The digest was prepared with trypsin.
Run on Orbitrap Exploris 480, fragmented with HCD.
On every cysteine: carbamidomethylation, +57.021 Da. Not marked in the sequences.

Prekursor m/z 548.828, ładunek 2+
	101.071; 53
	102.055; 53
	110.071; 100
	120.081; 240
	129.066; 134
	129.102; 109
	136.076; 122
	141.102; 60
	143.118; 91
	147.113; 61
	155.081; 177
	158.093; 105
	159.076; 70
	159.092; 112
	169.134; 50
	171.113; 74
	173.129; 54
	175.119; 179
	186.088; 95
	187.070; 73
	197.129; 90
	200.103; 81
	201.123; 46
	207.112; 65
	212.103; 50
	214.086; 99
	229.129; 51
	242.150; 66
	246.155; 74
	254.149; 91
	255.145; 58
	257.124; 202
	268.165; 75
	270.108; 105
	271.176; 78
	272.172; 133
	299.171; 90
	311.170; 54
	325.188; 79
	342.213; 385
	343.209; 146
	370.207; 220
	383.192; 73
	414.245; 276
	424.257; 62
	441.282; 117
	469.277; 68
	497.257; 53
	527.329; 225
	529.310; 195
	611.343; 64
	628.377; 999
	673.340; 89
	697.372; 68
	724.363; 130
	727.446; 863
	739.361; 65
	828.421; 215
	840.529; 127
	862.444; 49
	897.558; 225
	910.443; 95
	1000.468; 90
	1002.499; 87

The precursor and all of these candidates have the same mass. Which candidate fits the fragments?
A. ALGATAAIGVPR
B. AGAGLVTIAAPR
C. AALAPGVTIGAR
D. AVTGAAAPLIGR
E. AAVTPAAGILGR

B. Match counts for b and y ions: 4 for A, 14 for B, 3 for C, 2 for D and 2 for E.

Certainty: 99%
Matched peaks: 101.071 = a2, 129.066 = b2, 143.118 = internal-GL-CO, 158.093 = y1-NH3, 171.113 = internal-GL, 173.129 = internal-VT-CO, 175.119 = y1, 186.088 = internal-GAG, 200.103 = b3, 201.123 = internal-VT, 229.129 = a4, 242.150 = internal-AGL, 255.145 = y2-NH3, 257.124 = b4, 272.172 = y2, 299.171 = internal-GAGL, 342.213 = a5, 343.209 = y3, 370.207 = b5, 414.245 = y4, 441.282 = a6, 469.277 = b6, 527.329 = y5, 628.377 = y6, 727.446 = y7, 840.529 = y8, 897.558 = y9